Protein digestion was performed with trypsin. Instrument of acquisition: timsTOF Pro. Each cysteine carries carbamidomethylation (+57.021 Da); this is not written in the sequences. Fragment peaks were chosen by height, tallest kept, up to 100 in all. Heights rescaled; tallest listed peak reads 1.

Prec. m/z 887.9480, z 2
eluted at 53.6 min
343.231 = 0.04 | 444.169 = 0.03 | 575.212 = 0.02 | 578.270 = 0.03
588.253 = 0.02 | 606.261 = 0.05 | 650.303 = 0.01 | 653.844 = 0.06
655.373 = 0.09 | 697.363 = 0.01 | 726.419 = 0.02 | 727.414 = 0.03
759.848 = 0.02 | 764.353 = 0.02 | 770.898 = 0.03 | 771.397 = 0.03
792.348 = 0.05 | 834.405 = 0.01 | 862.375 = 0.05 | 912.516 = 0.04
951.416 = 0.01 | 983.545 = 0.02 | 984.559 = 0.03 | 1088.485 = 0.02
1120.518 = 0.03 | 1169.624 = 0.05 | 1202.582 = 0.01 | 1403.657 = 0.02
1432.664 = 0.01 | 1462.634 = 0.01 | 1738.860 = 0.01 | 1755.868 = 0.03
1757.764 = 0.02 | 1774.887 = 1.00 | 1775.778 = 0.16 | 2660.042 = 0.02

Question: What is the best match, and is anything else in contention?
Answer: AYFSHWASVAPGSAPVK
Certainty: 0.99
Competing matches: none found

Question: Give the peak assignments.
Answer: 343.231: y3, 655.373: y7, 726.419: y8, 912.516: y10, 983.545: y11, 1169.624: y12, 653.844: y13^2, 697.363: y14^2, 770.898: y15^2, 606.261: b5, 792.348: b6, 1120.518: b10, 1432.664: b14, 588.253: b5-H2O, 578.270: a5, 764.353: a6, 1774.887: parent, 771.397: y15^2 iso1

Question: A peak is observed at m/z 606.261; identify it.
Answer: m/z 606.261: b5, the first 5 residues (AYFSH), charge 1+.